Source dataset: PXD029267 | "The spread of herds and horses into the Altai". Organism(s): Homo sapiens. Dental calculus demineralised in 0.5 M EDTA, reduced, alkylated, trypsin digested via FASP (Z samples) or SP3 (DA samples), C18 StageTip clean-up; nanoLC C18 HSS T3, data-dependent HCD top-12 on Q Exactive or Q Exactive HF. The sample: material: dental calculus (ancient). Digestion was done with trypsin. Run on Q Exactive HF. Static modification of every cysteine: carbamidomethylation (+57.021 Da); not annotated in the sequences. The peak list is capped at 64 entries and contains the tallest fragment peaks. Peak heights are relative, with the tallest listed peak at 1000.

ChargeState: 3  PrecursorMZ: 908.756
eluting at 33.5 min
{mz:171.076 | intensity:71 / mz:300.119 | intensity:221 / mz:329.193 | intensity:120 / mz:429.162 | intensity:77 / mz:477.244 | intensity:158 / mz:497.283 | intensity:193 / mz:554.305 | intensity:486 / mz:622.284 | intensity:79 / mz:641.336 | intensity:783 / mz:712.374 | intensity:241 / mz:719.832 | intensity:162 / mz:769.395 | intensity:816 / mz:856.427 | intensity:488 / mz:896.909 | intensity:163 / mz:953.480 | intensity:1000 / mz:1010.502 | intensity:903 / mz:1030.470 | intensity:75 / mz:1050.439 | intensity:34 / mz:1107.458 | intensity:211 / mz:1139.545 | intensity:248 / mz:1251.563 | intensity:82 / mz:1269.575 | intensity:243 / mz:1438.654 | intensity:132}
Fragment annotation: none made
Assignment: no peptide assigned